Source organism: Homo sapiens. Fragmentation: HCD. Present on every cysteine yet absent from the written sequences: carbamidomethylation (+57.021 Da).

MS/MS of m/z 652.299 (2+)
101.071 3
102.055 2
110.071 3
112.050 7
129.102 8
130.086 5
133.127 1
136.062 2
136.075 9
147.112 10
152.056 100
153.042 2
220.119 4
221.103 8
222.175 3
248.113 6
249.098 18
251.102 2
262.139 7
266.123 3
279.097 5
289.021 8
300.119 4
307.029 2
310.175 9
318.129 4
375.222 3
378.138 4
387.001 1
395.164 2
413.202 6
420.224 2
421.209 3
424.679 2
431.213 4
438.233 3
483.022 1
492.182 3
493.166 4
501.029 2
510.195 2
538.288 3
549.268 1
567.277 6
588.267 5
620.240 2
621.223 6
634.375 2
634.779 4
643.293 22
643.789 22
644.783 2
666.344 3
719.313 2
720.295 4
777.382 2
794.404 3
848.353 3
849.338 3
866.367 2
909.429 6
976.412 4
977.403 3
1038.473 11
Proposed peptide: QHEDQVEQYK [very strong]
PTMs: none
Explained intensity: 53%
Protein match: Prelamin-A/C (LMNA, P02545)
Residues: 251-260
Protein's organism: Homo sapiens
Observed mass: 1302.583 Da
Order taken from the database: none
What each peak is:
643.789  precursor-NH3²⁺
643.293  precursor-H2O²⁺
249.098  b2-NH3
1038.473  y8
147.112  y1
136.075  imm Y
310.175  y2
129.102  y1-H2O
909.429  y7
621.223  b5-NH3
248.113  b2-H2O
567.277  y4
588.267  y9²⁺
130.086  y1-NH3
378.138  b3-NH3
720.295  b6-NH3
976.412  b8-H2O
493.166  b4-NH3
849.338  b7-NH3
848.353  b7-H2O
794.404  y6
438.233  y3
101.071  a1
421.209  y3-NH3
666.344  y5
266.123  b2
977.403  b8-NH3
492.182  b4-H2O
110.071  imm H
420.224  y3-H2O
620.240  b5-H2O
719.313  b6-H2O
866.367  b7
510.195  b4
424.679  b7-H2O²⁺
777.382  y6-NH3
395.164  b3
102.055  imm E
549.268  y4-H2O